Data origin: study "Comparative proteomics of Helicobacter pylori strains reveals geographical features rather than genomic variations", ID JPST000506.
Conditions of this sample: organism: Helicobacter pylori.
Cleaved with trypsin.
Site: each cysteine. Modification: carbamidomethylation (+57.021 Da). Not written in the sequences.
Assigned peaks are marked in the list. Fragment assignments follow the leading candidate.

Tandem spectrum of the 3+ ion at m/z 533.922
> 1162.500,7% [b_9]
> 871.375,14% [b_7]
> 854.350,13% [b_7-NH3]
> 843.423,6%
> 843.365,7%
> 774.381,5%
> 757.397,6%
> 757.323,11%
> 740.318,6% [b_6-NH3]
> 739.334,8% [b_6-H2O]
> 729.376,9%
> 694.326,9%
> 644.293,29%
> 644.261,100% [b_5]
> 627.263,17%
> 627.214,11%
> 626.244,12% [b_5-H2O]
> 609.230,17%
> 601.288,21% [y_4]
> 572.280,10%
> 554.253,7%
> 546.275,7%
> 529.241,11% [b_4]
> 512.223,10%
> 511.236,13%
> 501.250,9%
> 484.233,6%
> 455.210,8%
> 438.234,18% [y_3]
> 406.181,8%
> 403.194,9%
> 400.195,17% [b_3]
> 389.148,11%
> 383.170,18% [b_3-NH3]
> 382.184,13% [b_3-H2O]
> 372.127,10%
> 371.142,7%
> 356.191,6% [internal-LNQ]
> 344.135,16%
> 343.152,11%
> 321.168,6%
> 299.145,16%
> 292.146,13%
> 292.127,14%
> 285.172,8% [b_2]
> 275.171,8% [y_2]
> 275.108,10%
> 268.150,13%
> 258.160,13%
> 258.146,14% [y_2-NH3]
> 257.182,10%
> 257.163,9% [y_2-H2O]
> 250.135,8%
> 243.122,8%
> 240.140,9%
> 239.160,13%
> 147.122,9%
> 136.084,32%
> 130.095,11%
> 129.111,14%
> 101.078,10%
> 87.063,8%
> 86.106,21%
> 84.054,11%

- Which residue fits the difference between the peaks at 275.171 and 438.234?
  The difference is 163.063, which corresponds to tyrosine (Y), residue mass 163.063.

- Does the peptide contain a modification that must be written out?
  No, nothing to report.

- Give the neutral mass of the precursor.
  Neutral mass = 3 × (m/z − 1.00728) = 1598.744 Da.

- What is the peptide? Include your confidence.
  1) QRDEDLNQYYQK | 99%